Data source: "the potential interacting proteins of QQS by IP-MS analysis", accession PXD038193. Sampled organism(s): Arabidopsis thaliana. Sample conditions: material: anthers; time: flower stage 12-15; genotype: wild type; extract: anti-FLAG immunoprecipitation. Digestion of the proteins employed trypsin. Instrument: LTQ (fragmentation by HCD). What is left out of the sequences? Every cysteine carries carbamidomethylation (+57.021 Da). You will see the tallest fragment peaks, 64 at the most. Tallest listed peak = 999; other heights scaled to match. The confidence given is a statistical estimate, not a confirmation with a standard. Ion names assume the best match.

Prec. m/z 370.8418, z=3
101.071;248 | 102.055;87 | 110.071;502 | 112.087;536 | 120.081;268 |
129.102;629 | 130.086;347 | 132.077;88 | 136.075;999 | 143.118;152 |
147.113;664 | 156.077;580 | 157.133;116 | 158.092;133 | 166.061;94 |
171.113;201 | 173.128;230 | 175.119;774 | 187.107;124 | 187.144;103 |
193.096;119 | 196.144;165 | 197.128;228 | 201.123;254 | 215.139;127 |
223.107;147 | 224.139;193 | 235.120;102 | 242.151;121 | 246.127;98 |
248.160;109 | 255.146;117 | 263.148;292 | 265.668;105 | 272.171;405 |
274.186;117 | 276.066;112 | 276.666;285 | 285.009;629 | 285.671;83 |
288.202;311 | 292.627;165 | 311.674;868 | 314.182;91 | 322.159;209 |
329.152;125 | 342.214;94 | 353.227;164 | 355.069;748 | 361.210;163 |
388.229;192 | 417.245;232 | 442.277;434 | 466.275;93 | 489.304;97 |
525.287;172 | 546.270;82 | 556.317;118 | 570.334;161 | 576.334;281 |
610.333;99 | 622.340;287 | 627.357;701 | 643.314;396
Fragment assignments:
- imm(H), 110.071
- imm(R-17), 112.087
- y1-17, 158.092
- y1, 175.119
- y4^2+, 263.148
- y5^2+, 311.674
- y6^2+, 361.210
- y3, 388.229
- y4, 525.287
- y5, 622.340
Likeliest peptide: NCDVPHVNR, probability 98%
Mods: only the fixed ones | Elemental formula: C44H71N17O15S | Calculated monoisotopic mass: 1109.5036 Da | Bonds covered: 5 of 8 | Measured neutral mass: 1109.504 Da | Cleavage: one end was not made by the enzyme | Order taken from the database: N1-D3, V7-N8